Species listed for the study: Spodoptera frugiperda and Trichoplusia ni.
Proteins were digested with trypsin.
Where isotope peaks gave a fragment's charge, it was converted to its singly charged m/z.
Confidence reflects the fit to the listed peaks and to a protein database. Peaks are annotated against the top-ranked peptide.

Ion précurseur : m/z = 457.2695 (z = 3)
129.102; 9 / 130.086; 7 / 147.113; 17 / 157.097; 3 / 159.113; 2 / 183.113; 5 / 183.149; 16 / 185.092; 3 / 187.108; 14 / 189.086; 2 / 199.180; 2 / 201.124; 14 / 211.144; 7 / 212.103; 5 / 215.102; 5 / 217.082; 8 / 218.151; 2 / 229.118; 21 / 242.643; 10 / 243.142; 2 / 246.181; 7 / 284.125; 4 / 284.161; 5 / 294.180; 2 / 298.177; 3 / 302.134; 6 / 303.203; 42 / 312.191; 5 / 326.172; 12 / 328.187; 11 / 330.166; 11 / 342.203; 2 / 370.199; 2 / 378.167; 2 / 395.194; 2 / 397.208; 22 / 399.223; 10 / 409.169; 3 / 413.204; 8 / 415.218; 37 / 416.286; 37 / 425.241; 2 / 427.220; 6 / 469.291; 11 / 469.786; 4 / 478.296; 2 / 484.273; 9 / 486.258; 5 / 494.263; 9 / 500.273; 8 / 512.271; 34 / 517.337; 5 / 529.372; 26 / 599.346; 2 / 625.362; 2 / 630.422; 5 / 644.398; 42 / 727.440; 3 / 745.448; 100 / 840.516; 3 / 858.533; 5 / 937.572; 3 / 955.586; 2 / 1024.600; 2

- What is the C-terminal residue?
  Lysine (K)

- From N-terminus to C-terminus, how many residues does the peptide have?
  13 residues.

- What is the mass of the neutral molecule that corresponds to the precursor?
  1368.787 Da, obtained as 3 × (m/z − 1.00728).

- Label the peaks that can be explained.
  147.113  y_1
246.181  y_2
303.203  y_3
416.286  y_4
529.372  y_5
644.398  y_6
745.448  y_7
858.533  y_8
955.586  y_9
478.296  y_9 2+
229.118  b_2
328.187  b_3
415.218  b_4
512.271  b_5
625.362  b_6
129.102  y_1-H2O
130.086  y_1-NH3
727.440  y_7-H2O
840.516  y_8-H2O
937.572  y_9-H2O
469.291  y_9-H2O 2+
469.786  y_9-NH3 2+
1024.600  y_10-H2O
397.208  b_4-H2O
494.263  b_5-H2O
201.124  a_2
157.097  int. GV
159.113  int. VS-CO
183.149  int. PI-CO
185.092  int. SP
187.108  int. VS
189.086  int. TD-CO
211.144  int. PI
215.102  int. DV
217.082  int. TD
284.125  int. DVS-H2O
284.161  int. VSP
294.180  int. PIT-H2O
298.177  int. SPI
302.134  int. DVS
312.191  int. PIT
330.166  int. ITD
342.203  int. DII
399.223  int. SPIT
427.220  int. PITD

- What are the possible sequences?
  LDVSPITDIIGVK (prob. 99%)

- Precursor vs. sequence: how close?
  Expected m/z 457.2694; deviation +0.2 ppm.

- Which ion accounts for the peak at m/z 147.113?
  That's y_1 at m/z 147.113, in other words the last residue (K), charge 1+.

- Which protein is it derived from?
  Electron transfer flavoprotein subunit alpha (LOC118277287, A0A9R0EQC3, Spodoptera frugiperda), residues 126 to 138 (not unique: other genes encoding it, 2).